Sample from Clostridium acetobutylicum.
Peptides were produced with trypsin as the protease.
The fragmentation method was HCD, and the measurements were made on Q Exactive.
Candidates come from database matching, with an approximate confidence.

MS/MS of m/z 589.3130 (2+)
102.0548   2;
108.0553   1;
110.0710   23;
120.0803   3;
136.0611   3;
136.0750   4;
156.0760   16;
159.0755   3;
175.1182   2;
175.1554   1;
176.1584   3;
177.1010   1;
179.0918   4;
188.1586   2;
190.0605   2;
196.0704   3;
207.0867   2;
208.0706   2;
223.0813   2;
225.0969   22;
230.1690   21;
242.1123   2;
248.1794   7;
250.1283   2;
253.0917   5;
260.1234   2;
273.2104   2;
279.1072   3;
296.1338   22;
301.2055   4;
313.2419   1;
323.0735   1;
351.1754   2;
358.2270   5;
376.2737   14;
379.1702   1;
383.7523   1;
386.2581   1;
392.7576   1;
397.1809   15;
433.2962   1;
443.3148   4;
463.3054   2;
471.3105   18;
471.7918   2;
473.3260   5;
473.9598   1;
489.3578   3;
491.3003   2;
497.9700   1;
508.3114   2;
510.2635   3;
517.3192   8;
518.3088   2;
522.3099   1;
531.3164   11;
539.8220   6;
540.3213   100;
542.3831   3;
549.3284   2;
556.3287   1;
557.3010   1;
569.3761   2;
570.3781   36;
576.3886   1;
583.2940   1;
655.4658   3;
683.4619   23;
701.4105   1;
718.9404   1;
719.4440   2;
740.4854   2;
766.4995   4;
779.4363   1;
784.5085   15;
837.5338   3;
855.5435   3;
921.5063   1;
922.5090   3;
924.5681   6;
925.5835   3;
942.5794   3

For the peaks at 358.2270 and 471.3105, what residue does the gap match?
The distance between the peaks is 113.0835, which fits the residue mass of leucine or isoleucine (L/I), 113.0841.

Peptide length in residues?
Residue count: 9.

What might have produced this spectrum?
(tmt)-AGIVITAS(ph)H
Reliability: high

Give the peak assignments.
156.08: y1
323.07: y2
301.21: b1
358.23: b2
471.31: b3
570.38: b4
683.46: b5
784.51: b6
855.54: b7
225.10: y2-H3PO4
296.13: y3-H3PO4
397.18: y4-H3PO4
510.26: y5-H3PO4
779.44: y8-H3PO4
766.50: b6-H2O
837.53: b7-H2O
924.57: b8-H3PO4
273.21: a1
443.31: a3
542.38: a4
655.47: a5
540.32: precursor-H3PO4^2
110.07: immonium H
230.17: whole tag

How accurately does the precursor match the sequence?
Since the calculated m/z is 589.3126, the error works out to +0.7 ppm.

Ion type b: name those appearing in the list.
b1, b2, b3, b4, b5, b6 and b7.

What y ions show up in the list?
y1 and y2.

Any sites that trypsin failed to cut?
Zero.